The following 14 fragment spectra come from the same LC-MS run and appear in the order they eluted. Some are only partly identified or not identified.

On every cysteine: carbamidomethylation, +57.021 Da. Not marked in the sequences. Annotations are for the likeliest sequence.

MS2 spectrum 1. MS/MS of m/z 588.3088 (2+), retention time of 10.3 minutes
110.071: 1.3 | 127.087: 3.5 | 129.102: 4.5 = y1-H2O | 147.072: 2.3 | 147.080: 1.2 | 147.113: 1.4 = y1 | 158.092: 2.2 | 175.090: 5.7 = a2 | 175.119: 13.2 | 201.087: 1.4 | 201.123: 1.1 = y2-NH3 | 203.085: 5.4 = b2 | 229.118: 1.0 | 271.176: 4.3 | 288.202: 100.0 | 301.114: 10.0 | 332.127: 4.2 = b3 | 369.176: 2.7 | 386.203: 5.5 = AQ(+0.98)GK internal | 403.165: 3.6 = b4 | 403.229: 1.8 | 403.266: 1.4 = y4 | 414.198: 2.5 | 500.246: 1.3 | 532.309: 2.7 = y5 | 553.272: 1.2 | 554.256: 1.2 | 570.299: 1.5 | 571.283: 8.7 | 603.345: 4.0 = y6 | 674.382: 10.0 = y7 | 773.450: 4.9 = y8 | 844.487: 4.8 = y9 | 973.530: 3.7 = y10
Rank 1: AMEAVAAQ(+0.98)GKAK
Certainty: 99%
Not ruled out: none close
Calculated monoisotopic mass: 1174.6016 Da
Error: +1.2 ppm
Share of listed intensity explained: 28%
Precursor neutral mass: 1174.603 Da

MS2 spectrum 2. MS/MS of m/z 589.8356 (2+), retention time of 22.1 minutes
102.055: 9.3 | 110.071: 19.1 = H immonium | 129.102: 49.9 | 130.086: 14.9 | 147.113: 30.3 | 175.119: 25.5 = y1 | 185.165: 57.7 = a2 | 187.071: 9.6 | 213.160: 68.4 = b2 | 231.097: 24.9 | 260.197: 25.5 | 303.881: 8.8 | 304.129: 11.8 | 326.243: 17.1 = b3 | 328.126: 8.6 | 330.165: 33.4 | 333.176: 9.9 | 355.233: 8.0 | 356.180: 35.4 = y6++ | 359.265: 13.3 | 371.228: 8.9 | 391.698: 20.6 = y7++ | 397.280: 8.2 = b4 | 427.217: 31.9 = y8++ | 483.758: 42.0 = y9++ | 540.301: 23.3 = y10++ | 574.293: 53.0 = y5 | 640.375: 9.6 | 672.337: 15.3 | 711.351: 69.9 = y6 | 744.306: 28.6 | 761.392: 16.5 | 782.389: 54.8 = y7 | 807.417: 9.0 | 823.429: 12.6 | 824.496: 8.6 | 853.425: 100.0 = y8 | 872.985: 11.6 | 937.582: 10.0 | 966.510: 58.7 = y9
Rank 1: VLIAAHGNS(+27.99)LR
Certainty: 85%
Not ruled out: none close
Calculated monoisotopic mass: 1177.6568 Da
Error: -0.1 ppm
Share of listed intensity explained: 64%
Precursor neutral mass: 1177.657 Da

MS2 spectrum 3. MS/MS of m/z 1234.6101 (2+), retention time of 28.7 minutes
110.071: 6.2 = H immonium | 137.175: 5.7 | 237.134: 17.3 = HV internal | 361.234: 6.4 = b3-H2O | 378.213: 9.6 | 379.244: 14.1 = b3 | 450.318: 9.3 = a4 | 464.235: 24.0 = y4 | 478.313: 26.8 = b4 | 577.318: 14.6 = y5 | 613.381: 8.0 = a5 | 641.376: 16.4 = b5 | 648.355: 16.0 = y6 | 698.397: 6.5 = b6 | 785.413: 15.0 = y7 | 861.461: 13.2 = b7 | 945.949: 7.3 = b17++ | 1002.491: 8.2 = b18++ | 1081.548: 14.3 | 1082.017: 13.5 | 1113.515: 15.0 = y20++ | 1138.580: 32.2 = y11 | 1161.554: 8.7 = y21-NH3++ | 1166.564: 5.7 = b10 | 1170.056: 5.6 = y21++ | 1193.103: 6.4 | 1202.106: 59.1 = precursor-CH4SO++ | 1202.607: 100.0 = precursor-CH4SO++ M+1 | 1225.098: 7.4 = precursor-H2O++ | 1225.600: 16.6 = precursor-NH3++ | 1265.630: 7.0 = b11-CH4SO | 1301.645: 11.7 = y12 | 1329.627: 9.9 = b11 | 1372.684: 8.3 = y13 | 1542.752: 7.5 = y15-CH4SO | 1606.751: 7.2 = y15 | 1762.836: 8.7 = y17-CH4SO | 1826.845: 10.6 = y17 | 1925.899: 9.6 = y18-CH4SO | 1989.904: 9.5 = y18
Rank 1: KIHVYGYSM(+15.99)AYGPAQHAISTEK picked at isotope +1
Certainty: 99%
Not ruled out: none close
Calculated monoisotopic mass: 2466.2002 Da
Share of listed intensity explained: 92%
Source protein: 14 kDa phosphohistidine phosphatase (PHPT1, Q9NRX4)
Precursor neutral mass: 2467.206 Da (M+1 peak)

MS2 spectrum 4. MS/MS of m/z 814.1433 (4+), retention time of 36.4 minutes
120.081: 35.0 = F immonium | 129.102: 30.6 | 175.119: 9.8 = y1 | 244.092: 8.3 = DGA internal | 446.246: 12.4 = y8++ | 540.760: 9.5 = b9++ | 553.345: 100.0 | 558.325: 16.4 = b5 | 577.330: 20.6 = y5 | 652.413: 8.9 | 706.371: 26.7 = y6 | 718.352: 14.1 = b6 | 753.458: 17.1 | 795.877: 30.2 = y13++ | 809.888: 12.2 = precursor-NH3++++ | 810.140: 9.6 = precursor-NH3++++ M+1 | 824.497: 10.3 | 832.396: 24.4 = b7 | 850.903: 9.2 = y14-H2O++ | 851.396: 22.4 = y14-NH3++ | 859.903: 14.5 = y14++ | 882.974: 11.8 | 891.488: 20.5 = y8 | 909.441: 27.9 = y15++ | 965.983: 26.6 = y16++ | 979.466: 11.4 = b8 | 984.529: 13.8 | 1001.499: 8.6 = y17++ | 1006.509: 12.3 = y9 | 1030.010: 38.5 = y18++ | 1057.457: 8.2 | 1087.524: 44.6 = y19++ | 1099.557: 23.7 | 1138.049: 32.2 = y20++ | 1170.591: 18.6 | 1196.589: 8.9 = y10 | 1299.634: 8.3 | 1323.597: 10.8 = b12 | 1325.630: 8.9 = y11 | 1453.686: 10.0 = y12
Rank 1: KTQTVCNFTDGALVQHQEW(+3.99)DGKESTITR
Certainty: 90%
Not ruled out: none close
Calculated monoisotopic mass: 3252.5470 Da
Error: -0.9 ppm
Share of listed intensity explained: 68%
Source protein: Fatty acid-binding protein 5 (FABP5, Q01469)
Precursor neutral mass: 3252.544 Da

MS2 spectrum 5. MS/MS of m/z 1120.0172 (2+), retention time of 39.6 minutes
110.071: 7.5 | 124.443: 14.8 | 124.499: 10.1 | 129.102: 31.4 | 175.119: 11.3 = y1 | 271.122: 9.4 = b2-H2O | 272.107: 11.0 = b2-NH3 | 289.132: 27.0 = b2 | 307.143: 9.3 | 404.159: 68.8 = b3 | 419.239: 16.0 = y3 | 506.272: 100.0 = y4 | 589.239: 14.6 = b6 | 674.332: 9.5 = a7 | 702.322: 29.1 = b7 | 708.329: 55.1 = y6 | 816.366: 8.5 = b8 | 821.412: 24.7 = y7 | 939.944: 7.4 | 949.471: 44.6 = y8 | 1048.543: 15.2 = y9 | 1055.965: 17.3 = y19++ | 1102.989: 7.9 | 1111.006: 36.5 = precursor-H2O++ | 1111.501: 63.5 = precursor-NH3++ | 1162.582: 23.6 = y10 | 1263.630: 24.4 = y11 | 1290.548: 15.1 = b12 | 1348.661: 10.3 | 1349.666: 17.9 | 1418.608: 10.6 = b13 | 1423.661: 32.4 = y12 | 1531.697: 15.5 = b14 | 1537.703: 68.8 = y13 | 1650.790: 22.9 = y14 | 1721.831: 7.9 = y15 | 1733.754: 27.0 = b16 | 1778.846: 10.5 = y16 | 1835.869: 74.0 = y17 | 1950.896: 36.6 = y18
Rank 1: KCN(+0.98)GGAINCTNVQISDSPFR
Certainty: 99%
Not ruled out: none close
Calculated monoisotopic mass: 2238.0158 Da
Error: +1.8 ppm
Share of listed intensity explained: 89%
Source protein: Inorganic pyrophosphatase 2, mitochondrial (PPA2, Q9H2U2)
Precursor neutral mass: 2238.020 Da

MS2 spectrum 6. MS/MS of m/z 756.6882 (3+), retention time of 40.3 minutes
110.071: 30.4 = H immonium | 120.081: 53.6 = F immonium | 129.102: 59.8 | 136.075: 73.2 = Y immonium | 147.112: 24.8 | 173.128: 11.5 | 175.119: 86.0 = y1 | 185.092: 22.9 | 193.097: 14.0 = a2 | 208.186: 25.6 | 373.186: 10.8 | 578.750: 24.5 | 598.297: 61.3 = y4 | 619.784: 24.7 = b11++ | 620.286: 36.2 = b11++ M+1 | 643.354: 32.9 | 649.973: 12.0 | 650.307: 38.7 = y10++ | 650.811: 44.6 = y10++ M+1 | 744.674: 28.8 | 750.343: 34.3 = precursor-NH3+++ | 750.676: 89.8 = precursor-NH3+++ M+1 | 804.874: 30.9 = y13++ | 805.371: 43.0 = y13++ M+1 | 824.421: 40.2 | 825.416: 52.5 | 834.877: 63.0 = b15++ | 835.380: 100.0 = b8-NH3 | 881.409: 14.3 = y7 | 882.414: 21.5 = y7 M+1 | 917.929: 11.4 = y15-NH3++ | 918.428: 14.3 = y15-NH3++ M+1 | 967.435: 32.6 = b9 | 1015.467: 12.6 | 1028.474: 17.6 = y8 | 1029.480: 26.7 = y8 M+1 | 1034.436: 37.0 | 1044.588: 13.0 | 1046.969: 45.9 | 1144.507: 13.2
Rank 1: GYGHSRPPDRDFPADFFER picked at isotope +2
Certainty: 90%
Not ruled out: none close
Calculated monoisotopic mass: 2265.0352 Da
Share of listed intensity explained: 67%
Source protein: Serine hydrolase BPHL (BPHL, Q86WA6)
Precursor neutral mass: 2267.043 Da (M+2 peak)

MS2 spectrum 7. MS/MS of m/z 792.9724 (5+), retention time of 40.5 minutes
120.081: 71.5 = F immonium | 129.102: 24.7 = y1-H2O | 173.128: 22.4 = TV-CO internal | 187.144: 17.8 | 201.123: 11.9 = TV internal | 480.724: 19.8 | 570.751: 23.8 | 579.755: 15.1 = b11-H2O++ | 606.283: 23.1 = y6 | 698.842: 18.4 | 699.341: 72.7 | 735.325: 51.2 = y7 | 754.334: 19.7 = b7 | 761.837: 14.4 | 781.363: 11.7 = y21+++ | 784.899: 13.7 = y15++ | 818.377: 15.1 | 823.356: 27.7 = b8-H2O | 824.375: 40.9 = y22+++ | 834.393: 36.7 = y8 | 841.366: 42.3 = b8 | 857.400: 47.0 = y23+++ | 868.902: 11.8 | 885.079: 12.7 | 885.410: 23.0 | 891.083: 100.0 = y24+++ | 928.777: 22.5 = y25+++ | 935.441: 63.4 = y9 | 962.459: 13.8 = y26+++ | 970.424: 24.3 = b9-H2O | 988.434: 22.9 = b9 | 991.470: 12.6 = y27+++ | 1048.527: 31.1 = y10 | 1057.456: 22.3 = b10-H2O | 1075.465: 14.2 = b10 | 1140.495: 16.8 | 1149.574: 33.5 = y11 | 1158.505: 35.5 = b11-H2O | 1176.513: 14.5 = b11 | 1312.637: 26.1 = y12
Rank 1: ADIHTTDSFSTLTVENCNRNDAGKYTLTVENNSGSK picked at isotope +1
Certainty: 85%
Not ruled out: none close
Calculated monoisotopic mass: 3958.8239 Da
Share of listed intensity explained: 78%
Source protein: Titin (TTN, Q8WZ42)
Precursor neutral mass: 3959.826 Da (M+1 peak)

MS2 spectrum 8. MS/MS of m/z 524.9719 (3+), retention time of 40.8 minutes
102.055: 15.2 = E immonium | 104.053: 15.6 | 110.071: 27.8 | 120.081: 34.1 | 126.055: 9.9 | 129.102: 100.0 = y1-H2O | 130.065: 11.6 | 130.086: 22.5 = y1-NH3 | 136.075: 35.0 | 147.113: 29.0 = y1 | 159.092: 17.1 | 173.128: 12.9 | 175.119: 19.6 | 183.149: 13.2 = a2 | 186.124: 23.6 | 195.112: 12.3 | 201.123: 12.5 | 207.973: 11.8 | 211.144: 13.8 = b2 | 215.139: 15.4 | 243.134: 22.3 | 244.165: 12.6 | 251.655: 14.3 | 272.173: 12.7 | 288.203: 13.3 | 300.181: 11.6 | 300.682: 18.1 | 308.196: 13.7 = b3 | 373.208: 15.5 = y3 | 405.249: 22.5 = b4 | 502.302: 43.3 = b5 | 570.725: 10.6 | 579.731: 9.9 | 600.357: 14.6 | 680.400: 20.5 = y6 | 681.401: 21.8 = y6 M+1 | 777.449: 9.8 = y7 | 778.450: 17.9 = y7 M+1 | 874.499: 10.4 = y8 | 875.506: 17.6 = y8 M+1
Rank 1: LPPPPPPPPPPLPEK picked at isotope +3
Certainty: 90%
Not ruled out: none close
Calculated monoisotopic mass: 1568.8967 Da
Share of listed intensity explained: 49%
Source protein: Leiomodin-2 (LMOD2, Q6P5Q4)
Precursor neutral mass: 1571.894 Da (M+3 peak)

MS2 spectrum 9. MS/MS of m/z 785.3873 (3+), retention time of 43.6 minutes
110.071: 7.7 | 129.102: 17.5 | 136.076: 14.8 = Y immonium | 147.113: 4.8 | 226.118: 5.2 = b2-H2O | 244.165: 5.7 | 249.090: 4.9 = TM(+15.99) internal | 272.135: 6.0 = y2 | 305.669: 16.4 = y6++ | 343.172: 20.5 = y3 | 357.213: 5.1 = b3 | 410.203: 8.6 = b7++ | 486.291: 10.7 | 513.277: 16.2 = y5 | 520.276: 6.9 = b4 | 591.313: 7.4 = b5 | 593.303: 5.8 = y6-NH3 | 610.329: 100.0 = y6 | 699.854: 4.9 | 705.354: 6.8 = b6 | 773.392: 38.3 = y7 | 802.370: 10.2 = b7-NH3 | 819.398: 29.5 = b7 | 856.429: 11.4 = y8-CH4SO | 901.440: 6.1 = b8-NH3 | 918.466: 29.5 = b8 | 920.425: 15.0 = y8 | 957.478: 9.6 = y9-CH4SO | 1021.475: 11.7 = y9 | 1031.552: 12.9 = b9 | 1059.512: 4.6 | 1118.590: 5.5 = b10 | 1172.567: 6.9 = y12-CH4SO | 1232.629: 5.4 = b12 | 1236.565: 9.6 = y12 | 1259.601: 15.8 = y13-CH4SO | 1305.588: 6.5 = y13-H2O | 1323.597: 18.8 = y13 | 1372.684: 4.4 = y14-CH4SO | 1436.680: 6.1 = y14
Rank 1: KDLYANNVLSGGTTM(+15.99)YPGIAD(-18.01)R
Certainty: 85%
Not ruled out: none close
Calculated monoisotopic mass: 2353.1372 Da
Error: +1.2 ppm
Share of listed intensity explained: 90%
Precursor neutral mass: 2353.140 Da

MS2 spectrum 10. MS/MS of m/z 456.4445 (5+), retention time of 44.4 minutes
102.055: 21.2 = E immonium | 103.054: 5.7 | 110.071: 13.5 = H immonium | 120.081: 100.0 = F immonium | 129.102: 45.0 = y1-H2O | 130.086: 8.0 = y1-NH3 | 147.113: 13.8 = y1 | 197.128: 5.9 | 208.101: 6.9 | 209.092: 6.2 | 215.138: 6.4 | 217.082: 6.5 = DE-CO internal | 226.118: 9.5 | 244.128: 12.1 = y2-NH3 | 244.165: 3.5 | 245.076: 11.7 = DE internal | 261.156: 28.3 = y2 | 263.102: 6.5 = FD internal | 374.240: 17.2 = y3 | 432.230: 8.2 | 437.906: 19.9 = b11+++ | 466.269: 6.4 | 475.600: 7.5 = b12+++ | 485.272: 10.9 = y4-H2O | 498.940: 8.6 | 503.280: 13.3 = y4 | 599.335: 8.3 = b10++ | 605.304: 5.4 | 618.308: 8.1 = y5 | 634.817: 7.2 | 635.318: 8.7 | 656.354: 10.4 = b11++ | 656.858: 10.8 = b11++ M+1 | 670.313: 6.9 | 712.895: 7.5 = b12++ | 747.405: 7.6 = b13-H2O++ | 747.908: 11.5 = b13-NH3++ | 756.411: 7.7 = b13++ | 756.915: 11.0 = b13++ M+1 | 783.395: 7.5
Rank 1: KIKVDEFVTHNLSFDEINK picked at isotope +2
Certainty: 99%
Not ruled out: none close
Calculated monoisotopic mass: 2275.1848 Da
Share of listed intensity explained: 80%
Source protein: Alcohol dehydrogenase class-3 (ADH5, P11766)
Precursor neutral mass: 2277.186 Da (M+2 peak)

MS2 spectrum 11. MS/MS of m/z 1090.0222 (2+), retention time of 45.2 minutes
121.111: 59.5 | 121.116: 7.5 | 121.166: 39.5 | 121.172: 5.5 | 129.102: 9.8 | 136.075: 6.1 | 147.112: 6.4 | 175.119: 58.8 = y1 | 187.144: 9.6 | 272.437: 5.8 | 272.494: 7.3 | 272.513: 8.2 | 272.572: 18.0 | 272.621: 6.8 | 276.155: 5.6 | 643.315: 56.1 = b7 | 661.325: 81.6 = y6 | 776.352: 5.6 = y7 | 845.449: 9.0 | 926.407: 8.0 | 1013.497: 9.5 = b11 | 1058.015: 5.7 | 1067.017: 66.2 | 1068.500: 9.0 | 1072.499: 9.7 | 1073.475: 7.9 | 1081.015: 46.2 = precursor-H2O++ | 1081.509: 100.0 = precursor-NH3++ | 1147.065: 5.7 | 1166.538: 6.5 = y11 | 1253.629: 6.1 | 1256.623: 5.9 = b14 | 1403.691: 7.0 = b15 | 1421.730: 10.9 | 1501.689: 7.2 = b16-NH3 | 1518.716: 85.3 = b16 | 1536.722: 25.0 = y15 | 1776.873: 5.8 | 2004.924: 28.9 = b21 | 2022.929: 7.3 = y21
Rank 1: RGTGGVDT(+27.99)AAVGSVFDVSNADR
Certainty: 35%
Not ruled out: none close
Precursor neutral mass: 2178.030 Da

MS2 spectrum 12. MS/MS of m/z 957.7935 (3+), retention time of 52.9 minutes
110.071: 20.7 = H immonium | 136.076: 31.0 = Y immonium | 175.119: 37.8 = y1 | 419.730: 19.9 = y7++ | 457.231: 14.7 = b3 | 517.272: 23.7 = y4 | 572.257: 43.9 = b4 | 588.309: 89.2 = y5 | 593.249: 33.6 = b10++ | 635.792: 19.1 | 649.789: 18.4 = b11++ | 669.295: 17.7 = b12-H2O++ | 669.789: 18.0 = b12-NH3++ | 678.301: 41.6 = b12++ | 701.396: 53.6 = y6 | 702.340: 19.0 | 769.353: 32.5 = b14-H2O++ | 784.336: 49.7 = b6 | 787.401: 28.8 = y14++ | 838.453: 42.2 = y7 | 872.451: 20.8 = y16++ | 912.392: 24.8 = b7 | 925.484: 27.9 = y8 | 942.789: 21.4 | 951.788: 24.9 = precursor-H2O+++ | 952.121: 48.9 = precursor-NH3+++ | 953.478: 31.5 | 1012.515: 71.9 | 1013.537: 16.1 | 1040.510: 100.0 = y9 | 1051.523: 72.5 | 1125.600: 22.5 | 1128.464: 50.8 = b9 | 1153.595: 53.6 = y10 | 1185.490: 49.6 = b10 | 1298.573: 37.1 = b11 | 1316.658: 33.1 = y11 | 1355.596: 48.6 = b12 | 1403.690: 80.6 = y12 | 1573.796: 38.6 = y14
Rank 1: NWRDPDQTDGLGLSYLS(+27.99)SHIANVER
Certainty: 40%
Not ruled out: NWRDPDQTDGLGLSYLSS(+27.99)HIANVER [40%]
The peaks do not settle the modification site.
Source protein: Gelsolin (GSN, P06396)
Precursor neutral mass: 2870.359 Da

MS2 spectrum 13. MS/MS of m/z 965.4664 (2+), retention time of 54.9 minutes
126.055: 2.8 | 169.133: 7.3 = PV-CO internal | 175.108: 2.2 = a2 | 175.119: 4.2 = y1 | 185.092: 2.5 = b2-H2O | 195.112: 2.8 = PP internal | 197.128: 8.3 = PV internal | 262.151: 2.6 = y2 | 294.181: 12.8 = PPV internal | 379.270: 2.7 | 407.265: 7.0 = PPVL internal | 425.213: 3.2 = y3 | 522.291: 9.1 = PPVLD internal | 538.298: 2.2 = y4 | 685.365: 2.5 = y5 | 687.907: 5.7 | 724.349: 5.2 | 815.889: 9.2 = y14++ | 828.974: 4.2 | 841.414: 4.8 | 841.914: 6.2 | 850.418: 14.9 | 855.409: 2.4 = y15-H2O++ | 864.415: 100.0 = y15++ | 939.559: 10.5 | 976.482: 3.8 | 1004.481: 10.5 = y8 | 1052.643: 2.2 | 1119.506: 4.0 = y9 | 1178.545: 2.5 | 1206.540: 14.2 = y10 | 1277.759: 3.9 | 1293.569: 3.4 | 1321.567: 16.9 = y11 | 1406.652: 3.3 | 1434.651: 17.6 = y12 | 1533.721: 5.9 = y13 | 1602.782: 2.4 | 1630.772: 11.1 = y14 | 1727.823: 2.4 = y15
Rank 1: TTPPVLDSDGS(+27.99)FFLYSR
Certainty: 85%
Not ruled out: none close
Calculated monoisotopic mass: 1928.9156 Da
Error: +1.4 ppm
Share of listed intensity explained: 77%
Source protein: Immunoglobulin heavy constant gamma 4 (IGHG4, P01861)
Precursor neutral mass: 1928.918 Da

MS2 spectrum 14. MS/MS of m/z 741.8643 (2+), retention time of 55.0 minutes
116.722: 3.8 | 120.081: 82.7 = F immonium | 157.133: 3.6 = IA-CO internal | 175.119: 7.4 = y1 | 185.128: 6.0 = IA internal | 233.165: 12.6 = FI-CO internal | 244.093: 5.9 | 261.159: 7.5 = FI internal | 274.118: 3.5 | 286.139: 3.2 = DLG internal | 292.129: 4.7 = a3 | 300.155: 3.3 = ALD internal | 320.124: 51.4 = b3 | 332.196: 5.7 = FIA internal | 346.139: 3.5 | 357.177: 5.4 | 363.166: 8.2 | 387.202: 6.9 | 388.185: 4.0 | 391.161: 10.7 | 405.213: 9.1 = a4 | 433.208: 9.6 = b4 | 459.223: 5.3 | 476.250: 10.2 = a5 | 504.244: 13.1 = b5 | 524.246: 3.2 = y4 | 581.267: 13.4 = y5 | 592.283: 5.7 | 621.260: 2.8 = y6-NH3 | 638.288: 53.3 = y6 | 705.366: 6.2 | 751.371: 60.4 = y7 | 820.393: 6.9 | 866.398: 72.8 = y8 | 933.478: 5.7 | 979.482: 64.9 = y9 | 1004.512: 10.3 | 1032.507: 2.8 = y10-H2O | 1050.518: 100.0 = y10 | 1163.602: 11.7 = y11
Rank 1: GDFIALDLGGSS(+27.99)FR
Certainty: 45%
Not ruled out: GDFIALDLGGS(+27.99)SFR [45%]
The peaks do not settle the modification site.
Source protein: Hexokinase-1 (HK1, P19367)
Precursor neutral mass: 1481.714 Da

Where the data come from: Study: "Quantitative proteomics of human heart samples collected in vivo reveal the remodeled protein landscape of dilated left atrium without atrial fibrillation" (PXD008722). Biological source: Homo sapiens. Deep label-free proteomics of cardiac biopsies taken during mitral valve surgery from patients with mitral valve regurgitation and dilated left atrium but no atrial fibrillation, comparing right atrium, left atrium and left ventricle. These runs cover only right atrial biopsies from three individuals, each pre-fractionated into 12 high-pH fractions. Sample conditions: material: right atrium biopsy; clinical group: mitral valve regurgitation; fraction: 1. Enzymatic digestion was performed using trypsin. The instrument in this experiment was Q Exactive; ions were fragmented by HCD.